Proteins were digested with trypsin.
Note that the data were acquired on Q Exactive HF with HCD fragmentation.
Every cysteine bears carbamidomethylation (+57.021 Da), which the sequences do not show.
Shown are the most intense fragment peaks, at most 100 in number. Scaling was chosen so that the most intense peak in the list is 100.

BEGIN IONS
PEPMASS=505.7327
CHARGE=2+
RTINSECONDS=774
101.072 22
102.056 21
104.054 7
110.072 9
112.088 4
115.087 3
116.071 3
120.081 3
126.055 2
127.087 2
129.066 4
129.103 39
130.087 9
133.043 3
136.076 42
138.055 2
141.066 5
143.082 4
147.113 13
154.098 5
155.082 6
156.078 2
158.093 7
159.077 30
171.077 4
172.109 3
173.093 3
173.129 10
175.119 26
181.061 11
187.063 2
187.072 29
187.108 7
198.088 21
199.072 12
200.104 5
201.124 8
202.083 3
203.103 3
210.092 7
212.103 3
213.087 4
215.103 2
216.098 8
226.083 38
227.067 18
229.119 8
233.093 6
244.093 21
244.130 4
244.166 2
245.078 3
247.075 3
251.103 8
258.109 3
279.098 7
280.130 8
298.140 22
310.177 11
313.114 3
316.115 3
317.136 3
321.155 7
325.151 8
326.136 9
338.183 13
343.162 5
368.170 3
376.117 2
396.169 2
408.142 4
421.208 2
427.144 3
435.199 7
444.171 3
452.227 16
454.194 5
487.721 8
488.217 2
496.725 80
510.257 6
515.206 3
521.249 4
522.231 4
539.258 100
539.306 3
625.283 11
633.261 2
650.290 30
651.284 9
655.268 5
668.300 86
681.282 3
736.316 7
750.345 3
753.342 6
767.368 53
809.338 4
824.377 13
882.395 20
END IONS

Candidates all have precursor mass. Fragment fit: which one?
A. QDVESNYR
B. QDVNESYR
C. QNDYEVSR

It is A, QDVESNYR. For the b and y ions, the match counts are 9 for A, 7 for B and 2 for C.

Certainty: 99%
Fragment ions:
101.072 → a1
102.056 → imm E
112.088 → imm R-NH3
136.076 → imm Y
158.093 → y1-NH3
175.119 → y1
187.108 → int. DV-CO
201.124 → int. VE-CO
202.083 → int. SN
215.103 → int. DV
216.098 → a2
226.083 → b2-H2O
227.067 → b2-NH3
229.119 → int. VE
244.093 → b2
321.155 → y2-NH3
325.151 → b3-H2O
326.136 → b3-NH3
338.183 → y2
343.162 → b3
435.199 → y3-NH3
452.227 → y3
454.194 → b4-H2O
496.725 → p-H2O^2+
521.249 → y4-H2O
522.231 → y4-NH3
539.258 → y4
650.290 → y5-H2O
655.268 → b6-H2O
668.300 → y5
750.345 → y6-NH3
767.368 → y6
882.395 → y7